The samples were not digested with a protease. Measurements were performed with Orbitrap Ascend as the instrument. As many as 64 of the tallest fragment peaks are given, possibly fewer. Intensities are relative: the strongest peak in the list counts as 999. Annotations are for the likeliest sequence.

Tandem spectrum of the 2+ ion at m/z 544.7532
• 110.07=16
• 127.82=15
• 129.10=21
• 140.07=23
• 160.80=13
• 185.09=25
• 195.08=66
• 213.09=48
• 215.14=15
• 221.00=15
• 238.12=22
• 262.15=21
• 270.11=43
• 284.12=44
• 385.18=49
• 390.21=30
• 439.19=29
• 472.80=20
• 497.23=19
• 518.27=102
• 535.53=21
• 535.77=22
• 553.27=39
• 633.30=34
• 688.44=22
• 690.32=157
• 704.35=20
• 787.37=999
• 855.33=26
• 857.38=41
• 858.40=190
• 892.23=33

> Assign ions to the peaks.
y2	262.15
y4	390.21
y6	518.27
y7	633.30
y8	690.32
y9	787.37
y10	858.40
y9-18^2	385.18
b2-18	213.09
b3-18	284.12
internal PGD	270.11

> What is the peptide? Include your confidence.
ETAPGDGAGASR
Chance of being right: 0.99

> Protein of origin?
Rho-associated protein kinase 2 (ROCK2, O75116), residues 15 to 26.

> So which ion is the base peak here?
At m/z 787.37 the ion is y9, which denotes the last 9 residues (PGDGAGASR), charge 1+.

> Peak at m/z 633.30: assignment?
m/z 633.30 is due to y7, that is, the last 7 residues (DGAGASR), charge 1+.

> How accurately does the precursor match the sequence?
Since the calculated m/z is 544.7520, the error works out to +2.2 ppm.